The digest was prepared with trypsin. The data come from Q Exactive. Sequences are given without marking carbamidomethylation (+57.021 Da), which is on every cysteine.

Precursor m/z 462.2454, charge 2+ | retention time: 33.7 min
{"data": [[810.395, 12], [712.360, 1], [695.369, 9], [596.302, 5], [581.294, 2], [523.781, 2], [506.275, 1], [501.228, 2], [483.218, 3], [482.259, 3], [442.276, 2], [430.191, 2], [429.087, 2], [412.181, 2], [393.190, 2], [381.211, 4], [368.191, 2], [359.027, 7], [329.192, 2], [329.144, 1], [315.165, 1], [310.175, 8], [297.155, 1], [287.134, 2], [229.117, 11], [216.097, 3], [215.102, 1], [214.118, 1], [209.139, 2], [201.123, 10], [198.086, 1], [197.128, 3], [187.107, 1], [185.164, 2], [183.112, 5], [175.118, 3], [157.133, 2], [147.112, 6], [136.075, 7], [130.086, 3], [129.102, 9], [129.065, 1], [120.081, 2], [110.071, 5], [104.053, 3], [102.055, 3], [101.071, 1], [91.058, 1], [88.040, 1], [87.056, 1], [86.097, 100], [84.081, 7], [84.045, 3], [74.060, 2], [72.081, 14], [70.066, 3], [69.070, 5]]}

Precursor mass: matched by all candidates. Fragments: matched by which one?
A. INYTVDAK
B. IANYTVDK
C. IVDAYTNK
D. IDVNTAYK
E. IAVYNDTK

D, IDVNTAYK. Counting the matched b and y ions gives 2 for A, 2 for B, 3 for C, 8 for D and 2 for E.

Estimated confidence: 0.99
Ion assignments: 147.112 -> y1 +K, 310.175 -> y2 +Y, 381.211 -> y3 +A, 482.259 -> y4 +T, 596.302 -> y5 +N, 695.369 -> y6 +V, 810.395 -> y7 +D, 229.117 -> b2 +ID, 129.102 -> y1-H2O, 130.086 -> y1-NH3, 201.123 -> a2, 187.107 -> internal-DV-CO, 198.086 -> internal-NT-H2O, 214.118 -> internal-VN, 215.102 -> internal-DV, 216.097 -> internal-NT, 287.134 -> internal-NTA, 297.155 -> internal-VNT-H2O, 315.165 -> internal-VNT, 329.144 -> internal-DVN, 430.191 -> internal-DVNT, 72.081 -> imm(V), 74.060 -> imm(T), 84.081 -> imm(K-NH3), 86.097 -> imm(L/I), 87.056 -> imm(N), 88.040 -> imm(D), 136.075 -> imm(Y)